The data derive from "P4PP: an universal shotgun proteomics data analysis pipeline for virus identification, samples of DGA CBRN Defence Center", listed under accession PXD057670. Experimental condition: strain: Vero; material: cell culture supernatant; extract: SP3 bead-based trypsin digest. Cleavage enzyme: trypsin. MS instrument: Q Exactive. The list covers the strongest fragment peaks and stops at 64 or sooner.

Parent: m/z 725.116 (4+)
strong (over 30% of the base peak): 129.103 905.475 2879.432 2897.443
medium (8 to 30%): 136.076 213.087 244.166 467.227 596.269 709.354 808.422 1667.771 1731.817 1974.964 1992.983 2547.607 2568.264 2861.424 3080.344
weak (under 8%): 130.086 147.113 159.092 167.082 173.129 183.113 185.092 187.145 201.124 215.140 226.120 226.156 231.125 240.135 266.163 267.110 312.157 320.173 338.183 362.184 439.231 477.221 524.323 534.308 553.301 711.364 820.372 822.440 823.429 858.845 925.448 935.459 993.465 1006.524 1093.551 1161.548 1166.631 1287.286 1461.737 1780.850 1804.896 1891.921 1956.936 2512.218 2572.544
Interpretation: (+42.01)-STVHEILCKLSLEGDHSTPPSAYGSVK
Estimated confidence: almost certain
Formula: C126H201N33O43S; Calculated monoisotopic mass: 2896.4277 Da; Matched intensity: 64%; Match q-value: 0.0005; Observed mass: 2896.435 Da; Residues the ladder does not order: S1-V3, K9-L10, S11-H16, S21-A22, Y23-V26
Fragment annotation:
* 2897.443 = precursor
* 905.475 = y9
* 129.103 = y1-H2O
* 136.076 = Y immonium
* 213.087 = b2-H2O
* 1974.964 = b18-H2O
* 1992.983 = b18
* 596.269 = b5
* 808.422 = y8
* 1731.817 = y17
* 467.227 = b4
* 709.354 = b6
* 2568.264 = y24
* 147.113 = y1
* 1891.921 = b17
* 130.086 = y1-NH3
* 925.448 = b8
* 1804.896 = b16
* 1006.524 = y10
* 439.231 = a4
* 1166.631 = b10
* 553.301 = y5
* 822.440 = b7
* 1093.551 = y11
* 338.183 = internal TVH
* 711.364 = y7
* 312.157 = b3-H2O
* 320.173 = internal TVH-H2O